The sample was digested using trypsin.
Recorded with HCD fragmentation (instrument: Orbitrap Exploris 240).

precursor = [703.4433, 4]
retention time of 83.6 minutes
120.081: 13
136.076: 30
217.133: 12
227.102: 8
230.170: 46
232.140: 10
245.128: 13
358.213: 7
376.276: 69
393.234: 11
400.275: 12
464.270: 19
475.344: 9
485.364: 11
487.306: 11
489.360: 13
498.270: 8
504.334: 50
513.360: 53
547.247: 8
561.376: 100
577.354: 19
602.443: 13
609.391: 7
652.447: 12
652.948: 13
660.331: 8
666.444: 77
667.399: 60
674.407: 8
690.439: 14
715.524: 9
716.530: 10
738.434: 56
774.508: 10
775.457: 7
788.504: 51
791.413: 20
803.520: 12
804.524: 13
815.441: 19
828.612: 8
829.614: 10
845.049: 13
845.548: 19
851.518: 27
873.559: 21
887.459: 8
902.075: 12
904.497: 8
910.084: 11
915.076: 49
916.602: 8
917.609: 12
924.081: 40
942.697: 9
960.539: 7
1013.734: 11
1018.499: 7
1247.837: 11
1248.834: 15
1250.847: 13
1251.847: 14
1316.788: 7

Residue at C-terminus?
Lysine (K)

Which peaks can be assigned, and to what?
376.276 (y1), 504.334 (y2), 667.399 (y3), 738.434 (y4), 851.518 (y5), 400.275 (b2), 513.360 (b3), 561.376 (b7²⁺), 666.444 (b9²⁺), 788.504 (b11²⁺), 845.049 (b12²⁺), 873.559 (b13²⁺), 924.081 (b14²⁺), 487.306 (y2-NH3), 915.076 (b14-H2O²⁺), 485.364 (a3), 217.133 (PF-CO internal), 245.128 (PF internal), 358.213 (LPF internal), 609.391 (PGPK(+229.16) internal), 120.081 (immonium F), 136.076 (immonium Y), 230.170 (tag ion), 845.548 (b12²⁺ M+1)

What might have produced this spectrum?
(+229.16)-LGIPGPK(+229.16)PLPFLGTILAYQK(+229.16) - 99%
Likely interfering peptide: (+229.16)-YAILLLLK(+229.16) (2+), giving 464.270 (b2), 489.360 (y2), 577.354 (b3), 602.443 (y3), 690.439 (b4), 715.524 (y4), 803.520 (b5), 828.612 (y5), 916.602 (b6)